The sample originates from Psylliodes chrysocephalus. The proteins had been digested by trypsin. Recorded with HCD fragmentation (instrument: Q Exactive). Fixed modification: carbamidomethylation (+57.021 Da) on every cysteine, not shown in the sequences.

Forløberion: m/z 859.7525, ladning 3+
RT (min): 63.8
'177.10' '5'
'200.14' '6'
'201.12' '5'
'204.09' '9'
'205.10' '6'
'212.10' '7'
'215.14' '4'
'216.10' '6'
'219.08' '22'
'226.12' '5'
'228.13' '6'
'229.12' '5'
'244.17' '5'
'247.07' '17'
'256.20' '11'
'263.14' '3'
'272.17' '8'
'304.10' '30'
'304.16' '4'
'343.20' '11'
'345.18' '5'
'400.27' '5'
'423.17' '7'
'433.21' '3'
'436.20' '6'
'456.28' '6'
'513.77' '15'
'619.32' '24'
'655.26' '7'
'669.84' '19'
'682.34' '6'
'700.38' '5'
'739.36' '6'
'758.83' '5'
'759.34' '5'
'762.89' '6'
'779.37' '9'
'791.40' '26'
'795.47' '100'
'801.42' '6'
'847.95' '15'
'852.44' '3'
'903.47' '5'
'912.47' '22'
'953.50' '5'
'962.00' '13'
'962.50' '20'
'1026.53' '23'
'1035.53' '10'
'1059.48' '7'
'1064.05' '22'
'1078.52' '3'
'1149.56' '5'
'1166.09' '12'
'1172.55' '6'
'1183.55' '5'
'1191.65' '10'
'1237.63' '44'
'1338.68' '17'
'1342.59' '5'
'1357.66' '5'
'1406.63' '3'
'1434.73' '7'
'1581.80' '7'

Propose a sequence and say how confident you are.
DMGFGFVEIGSVTPNPQTGNEKPR (99%)

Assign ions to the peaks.
1237.63 (y11); 304.10 (b3); 791.40 (y15^2); 619.32 (y11^2); 1026.53 (y9); 1064.05 (y20^2); 912.47 (y17^2); 219.08 (a2); 962.50 (y18^2+i); 669.84 (y12^2); 247.07 (b2); 1338.68 (y12); 513.77 (y9^2); 847.95 (y16^2); 962.00 (y18^2); 1166.09 (y22^2); 1035.53 (y19^2); 272.17 (y2); 655.26 (b6); 212.10 (int(PN)); 1581.80 (y15); 762.89 (y14^2); 801.42 (y7); 205.10 (int(GF)); 903.47 (y17-H2O^2); 201.12 (int(VT)); 700.38 (y6); 177.10 (int(GF-CO)); 229.12 (int(VE)); 226.12 (int(PQ)); 345.18 (int(GSVT)); 400.27 (y3); 304.16 (int(GFV)); 433.21 (int(GFVE))

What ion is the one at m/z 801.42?
The identity of the m/z 801.42 peak is y7: the last 7 residues (TGNEKPR), charge 1+.

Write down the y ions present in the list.
y2, y3, y6, y7, y9, y11, y12, y14, y15, y16, y17, y18, y19, y20 and y22.